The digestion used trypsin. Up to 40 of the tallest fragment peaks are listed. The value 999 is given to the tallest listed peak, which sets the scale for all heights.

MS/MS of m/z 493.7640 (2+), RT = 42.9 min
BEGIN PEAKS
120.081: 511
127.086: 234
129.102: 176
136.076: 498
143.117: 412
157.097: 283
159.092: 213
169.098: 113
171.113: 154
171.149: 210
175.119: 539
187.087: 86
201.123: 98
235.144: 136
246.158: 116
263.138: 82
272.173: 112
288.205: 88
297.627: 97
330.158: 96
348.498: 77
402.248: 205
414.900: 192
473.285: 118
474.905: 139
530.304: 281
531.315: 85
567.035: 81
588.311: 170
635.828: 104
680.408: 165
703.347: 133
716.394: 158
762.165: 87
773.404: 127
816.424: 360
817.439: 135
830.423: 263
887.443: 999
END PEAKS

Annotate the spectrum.
mz,ion
129.10,a2
157.10,b2
159.09,imm W
175.12,y1
288.21,y2
402.25,y3
530.30,y4
716.39,y5
773.40,y6
830.42,y7
887.44,y8

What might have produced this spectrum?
{"VGGGWQNLR": "very strong"}

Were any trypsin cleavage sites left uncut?
It has none.

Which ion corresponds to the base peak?
m/z 887.443 is identified as y8, representing the last 8 residues (GGGWQNLR), charge 1+.